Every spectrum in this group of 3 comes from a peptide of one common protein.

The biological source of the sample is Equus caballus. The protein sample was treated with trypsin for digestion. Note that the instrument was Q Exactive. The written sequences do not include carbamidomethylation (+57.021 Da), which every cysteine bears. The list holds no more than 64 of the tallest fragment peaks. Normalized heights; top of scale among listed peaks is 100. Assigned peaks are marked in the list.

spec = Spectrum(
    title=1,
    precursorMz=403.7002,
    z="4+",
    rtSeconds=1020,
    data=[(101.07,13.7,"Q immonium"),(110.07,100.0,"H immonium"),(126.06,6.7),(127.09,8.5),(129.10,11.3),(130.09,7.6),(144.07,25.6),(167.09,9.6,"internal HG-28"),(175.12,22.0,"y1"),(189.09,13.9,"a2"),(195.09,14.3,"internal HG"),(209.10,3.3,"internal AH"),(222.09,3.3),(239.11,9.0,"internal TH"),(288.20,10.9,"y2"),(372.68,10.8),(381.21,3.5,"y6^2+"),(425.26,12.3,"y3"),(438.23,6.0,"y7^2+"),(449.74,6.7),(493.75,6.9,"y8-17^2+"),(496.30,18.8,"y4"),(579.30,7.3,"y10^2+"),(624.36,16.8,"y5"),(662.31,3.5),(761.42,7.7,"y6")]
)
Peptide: DTTHGPQNHQAHLR (prob. 99%)

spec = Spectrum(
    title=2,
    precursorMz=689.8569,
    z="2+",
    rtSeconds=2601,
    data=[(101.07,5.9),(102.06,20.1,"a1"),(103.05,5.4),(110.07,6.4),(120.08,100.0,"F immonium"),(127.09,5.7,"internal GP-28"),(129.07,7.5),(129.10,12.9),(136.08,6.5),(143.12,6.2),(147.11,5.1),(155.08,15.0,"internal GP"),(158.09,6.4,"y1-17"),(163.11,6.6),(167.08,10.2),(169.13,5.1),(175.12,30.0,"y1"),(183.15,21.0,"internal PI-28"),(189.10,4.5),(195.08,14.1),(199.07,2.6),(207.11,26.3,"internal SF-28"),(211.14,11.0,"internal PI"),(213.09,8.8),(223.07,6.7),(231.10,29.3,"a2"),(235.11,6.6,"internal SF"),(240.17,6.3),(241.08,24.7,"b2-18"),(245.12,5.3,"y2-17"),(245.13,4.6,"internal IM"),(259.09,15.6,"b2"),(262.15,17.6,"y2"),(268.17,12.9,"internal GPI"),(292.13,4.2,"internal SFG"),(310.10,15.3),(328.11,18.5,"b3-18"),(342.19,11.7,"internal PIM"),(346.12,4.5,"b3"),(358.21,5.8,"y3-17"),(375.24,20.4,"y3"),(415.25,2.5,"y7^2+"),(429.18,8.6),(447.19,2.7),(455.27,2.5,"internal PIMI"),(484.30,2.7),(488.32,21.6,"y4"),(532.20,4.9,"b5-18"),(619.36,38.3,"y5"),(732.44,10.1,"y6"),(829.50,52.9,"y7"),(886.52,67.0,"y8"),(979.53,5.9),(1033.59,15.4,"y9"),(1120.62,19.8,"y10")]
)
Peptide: EESFGPIMIISR (prob. 99%)

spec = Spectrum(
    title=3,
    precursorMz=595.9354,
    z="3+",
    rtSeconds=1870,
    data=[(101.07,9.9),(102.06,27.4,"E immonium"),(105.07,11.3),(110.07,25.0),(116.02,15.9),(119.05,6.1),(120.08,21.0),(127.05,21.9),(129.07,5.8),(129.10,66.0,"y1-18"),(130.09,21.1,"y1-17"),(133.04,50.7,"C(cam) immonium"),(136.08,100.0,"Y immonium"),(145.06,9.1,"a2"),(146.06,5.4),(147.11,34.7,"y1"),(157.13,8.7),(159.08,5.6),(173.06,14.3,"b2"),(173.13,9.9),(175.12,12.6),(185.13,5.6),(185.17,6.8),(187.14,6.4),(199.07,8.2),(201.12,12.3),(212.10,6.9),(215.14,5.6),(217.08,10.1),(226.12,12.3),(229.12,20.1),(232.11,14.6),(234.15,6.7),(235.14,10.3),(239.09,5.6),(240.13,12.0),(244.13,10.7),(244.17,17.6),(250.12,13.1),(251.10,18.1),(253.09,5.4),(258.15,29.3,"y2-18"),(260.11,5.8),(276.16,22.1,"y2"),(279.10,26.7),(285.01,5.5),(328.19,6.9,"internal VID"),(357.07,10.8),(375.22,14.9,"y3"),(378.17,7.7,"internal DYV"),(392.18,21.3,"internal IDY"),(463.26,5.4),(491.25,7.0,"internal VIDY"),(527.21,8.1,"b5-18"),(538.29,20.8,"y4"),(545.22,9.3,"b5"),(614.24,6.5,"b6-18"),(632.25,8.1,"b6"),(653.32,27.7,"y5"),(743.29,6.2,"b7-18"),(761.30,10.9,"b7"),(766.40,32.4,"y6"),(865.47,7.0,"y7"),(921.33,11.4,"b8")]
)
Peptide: GDDKESECVIDYVEK (prob. 99%)

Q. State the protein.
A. 10-formyltetrahydrofolate dehydrogenase (ALDH1L1, H9H007).

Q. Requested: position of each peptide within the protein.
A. GDDKESECVIDYVEK (409-423), DTTHGPQNHQAHLR (755-768), EESFGPIMIISR (815-826).

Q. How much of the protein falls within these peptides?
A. Of the 914 residues in the protein, the peptides cover 41, or 4%.